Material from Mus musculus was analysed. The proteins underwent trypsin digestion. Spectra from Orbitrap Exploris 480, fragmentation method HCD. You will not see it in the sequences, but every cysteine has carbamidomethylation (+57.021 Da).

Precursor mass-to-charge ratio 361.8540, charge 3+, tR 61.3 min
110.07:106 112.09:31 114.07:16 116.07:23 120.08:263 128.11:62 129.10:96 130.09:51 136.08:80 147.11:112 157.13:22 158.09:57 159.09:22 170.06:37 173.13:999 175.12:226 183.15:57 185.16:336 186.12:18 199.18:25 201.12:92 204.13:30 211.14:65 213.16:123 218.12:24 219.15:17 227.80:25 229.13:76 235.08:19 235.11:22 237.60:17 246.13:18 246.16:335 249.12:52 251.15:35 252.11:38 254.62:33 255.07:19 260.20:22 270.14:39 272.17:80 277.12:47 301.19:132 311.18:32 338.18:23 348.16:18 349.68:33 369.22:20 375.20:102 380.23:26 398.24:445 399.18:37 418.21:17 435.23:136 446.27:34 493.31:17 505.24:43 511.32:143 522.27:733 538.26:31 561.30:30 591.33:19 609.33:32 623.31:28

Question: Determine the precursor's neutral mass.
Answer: A neutral mass of 1082.540 Da follows from (m/z − 1.00728) × 3.

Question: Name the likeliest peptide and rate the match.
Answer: NHFHLPYR (confidence 90%)

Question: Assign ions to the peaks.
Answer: 175.12 [y1], 338.18 [y2], 435.23 [y3], 218.12 [y3 2+], 229.13 [y5 3+], 252.11 [b2], 399.18 [b3], 158.09 [y1-NH3], 418.21 [y3-NH3], 235.08 [b2-NH3], 110.07 [H immonium], 112.09 [R-NH3 immonium], 120.08 [F immonium], 136.08 [Y immonium]